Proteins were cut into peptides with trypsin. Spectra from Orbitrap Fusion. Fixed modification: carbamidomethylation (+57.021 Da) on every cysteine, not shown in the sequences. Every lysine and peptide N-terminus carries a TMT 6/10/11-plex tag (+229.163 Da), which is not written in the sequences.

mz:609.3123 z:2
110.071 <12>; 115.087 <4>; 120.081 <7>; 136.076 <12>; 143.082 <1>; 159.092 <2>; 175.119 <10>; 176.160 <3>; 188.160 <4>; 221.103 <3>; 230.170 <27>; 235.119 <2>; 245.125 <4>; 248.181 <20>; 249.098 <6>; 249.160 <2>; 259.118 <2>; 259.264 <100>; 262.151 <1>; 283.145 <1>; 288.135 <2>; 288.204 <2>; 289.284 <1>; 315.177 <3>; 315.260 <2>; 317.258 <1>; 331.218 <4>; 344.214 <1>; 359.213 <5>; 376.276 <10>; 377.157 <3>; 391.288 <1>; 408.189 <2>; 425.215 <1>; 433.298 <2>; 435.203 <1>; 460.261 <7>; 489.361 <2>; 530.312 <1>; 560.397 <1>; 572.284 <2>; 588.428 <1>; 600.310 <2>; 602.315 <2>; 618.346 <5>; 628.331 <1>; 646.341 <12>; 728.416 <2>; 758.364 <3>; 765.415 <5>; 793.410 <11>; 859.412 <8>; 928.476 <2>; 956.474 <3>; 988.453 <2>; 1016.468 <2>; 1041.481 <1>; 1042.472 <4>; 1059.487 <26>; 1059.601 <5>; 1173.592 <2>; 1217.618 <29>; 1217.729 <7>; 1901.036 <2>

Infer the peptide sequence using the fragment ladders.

The neutral mass is 1216.610 Da for the 2+ precursor at m/z 609.3123.

In the y series, reading runs from the C-terminus and begins at water plus a proton (19.018):
y1 175.119: +156.101 = R
y2 262.151: +87.032 = S
y3 425.215: +163.064 = Y
y4 572.284: +147.069 = F
y5 758.364: +186.080 = W
y6 859.412: +101.048 = T
MH+ - last y ion: 358.21 = E with the terminal +229.16

b series, read from the N-terminus, beginning at a proton (1.007):
b1 359.213: +358.206 = E with the terminal +229.16
b2 460.261: +101.048 = T
b3 646.341: +186.080 = W
b4 793.410: +147.069 = F
b5 956.474: +163.064 = Y
Delta mass, final b ion to full peptide (MH+ minus water): 243.13 = a gap consistent with R + S

The peptide assignment is ETWFYSR, for which the calculated mass is 1216.608 Da.

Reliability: firm, 99%
Assignments: parent+ at 1217.618, cleaved tag at 230.170, b3+ at 646.341, immonium Y at 136.076, b4+ at 793.410, y1+ at 175.119, y6+ at 859.412, b2+ at 460.261, immonium F at 120.081, a4+ at 765.415, b1+ at 359.213, a3+ at 618.346, a1+ at 331.218, y2-NH3+ at 245.125, y5+ at 758.364, b5+ at 956.474, y3-NH3+ at 408.189, immonium W at 159.092, a5+ at 928.476, parent-H2O++ at 600.310, y4+ at 572.284, y3+ at 425.215, TWF internal at 435.203, y2+ at 262.151, b3-H2O+ at 628.331